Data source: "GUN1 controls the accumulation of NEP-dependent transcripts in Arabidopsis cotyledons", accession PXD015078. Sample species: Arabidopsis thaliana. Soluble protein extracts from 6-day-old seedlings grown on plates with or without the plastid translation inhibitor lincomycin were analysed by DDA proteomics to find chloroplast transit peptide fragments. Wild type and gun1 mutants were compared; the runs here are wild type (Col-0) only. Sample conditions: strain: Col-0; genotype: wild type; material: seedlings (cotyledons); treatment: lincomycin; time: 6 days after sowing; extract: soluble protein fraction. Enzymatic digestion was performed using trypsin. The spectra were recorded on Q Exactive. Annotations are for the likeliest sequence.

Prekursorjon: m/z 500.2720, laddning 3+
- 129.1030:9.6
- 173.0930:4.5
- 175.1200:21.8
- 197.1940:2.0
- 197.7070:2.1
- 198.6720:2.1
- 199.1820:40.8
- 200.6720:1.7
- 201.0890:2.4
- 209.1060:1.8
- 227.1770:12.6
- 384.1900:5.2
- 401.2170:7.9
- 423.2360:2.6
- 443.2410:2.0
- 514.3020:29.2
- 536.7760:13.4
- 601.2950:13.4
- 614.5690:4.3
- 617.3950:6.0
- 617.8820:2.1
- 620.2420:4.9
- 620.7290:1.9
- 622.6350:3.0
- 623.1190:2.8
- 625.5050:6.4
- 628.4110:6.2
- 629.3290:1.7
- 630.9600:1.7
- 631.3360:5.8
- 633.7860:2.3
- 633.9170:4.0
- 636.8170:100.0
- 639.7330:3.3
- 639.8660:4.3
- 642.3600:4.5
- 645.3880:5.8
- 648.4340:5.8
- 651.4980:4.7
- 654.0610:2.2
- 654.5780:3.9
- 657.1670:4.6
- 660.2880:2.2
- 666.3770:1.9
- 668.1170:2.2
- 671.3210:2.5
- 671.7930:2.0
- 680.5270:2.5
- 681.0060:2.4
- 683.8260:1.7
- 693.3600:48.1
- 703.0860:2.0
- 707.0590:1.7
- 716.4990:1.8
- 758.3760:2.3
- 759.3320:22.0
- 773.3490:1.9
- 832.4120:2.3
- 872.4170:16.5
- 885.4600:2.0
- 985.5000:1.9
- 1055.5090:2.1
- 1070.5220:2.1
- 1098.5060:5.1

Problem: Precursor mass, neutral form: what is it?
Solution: The calculation (m/z − 1.00728) × 3 returns 1497.794 Da.

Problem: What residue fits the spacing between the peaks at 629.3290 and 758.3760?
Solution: With a residue mass of 129.0426, glutamate (E) matches the gap of 129.0470.

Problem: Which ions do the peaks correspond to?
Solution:
| m/z | ion |
|---|---|
| 175.1200 | y1 |
| 401.2170 | y3 |
| 514.3020 | y4 |
| 629.3290 | y5 |
| 758.3760 | y6 |
| 536.7760 | y9²⁺ |
| 601.2950 | y10²⁺ |
| 636.8170 | y11²⁺ |
| 693.3600 | y12²⁺ |
| 227.1770 | b2 |
| 985.5000 | b9 |
| 384.1900 | y3-NH3 |
| 1055.5090 | y9-NH3 |
| 199.1820 | a2 |
| 173.0930 | int AE-CO |
| 201.0890 | int AE |

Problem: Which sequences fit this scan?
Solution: ILAESAREDLPER
Probability correct: 99%

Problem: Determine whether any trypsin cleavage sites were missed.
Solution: 1, located after R7.